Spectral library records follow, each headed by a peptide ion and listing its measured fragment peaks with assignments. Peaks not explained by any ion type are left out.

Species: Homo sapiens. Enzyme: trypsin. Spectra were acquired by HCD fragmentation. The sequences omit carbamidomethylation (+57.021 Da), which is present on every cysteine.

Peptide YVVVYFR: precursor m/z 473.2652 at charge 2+
120.082	13	imm(F)
136.077	89	imm(Y)
158.094	2	y1-NH3
171.151	9	VV-CO internal
175.121	14	y1
199.145	5	VV internal
235.146	81	a2
263.141	29	b2
305.162	8	y2-NH3
322.190	2	y2
362.212	4	b3
468.226	12	y3-NH3
485.254	19	y3
584.323	41	y4
683.392	100	y5
782.459	7	y6
Probability correct: 0.99

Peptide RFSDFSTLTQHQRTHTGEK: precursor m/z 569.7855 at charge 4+
258.145	5	y2-H2O
361.666	5	b6-H2O 2+
434.223	11	y4
479.253	8	y12 3+
506.236	100	b4
547.279	21	y9 2+
602.299	6	y10-H2O 2+
602.799	7	y10-NH3 2+
603.297	9	y10-NH3 2+ M+1
611.308	7	y10 2+
652.828	7	y11-H2O 2+
653.307	49	b5
661.832	53	y11 2+
709.369	7	y12-H2O 2+
709.868	8	y12-NH3 2+
712.343	3	a6
718.374	27	y12 2+
722.327	21	b6-H2O
740.333	19	b6
768.897	26	y13 2+
812.413	17	y14 2+
823.379	18	b7-H2O
841.382	29	b7
954.473	5	b8
956.492	6	y8
1093.551	7	y9
Probability correct: 0.99